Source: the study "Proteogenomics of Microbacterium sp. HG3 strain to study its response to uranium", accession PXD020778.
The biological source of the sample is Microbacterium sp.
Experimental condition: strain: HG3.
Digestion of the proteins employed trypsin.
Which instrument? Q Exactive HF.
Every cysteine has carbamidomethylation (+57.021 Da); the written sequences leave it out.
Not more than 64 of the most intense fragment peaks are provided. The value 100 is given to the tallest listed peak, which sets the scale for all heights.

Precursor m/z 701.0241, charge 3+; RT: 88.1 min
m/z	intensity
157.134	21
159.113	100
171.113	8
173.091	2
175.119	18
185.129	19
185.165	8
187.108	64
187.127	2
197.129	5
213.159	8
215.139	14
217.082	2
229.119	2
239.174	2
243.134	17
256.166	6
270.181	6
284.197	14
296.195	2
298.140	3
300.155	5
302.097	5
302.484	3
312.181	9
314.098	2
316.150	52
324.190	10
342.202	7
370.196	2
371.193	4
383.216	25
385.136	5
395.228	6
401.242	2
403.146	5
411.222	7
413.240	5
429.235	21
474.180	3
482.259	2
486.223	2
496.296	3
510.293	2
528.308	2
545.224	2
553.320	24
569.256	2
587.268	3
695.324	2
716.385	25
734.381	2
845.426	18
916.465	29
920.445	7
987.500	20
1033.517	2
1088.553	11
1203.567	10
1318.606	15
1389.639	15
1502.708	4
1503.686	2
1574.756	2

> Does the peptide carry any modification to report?
No, there is none to report.

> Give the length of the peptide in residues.
Peptide length = 20 residues.

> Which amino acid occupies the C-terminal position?
That is arginine (R).

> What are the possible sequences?
SVELVALADDTAAEYGIAHR
Probability correct: 99%

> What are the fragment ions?
ion	m/z
y1	175.119
y2	312.181
y3	383.216
y4	496.296
y5	553.320
y6	716.385
y7	845.426
y8	916.465
y9	987.500
y10	1088.553
y11	1203.567
y12	1318.606
y13	1389.639
y13++	695.324
b2	187.108
b3	316.150
b4	429.235
b5	528.308
b3-H2O	298.140
b4-H2O	411.222
b5-H2O	510.293
a2	159.113
a4	401.242
int. AL-CO	157.134
int. VA	171.113
int. TA	173.091
int. AL	185.129
int. LV-CO	185.165
int. LV	213.159
int. EL-CO	215.139
int. DT	217.082
int. VE	229.119
int. EL	243.134
int. ALA	256.166
int. LVA	284.197
int. LAD	300.155
int. ADD	302.097
int. VEL-H2O	324.190
int. VEL	342.202
int. ALAD	371.193
int. ADDT	403.146
int. ELVA	413.240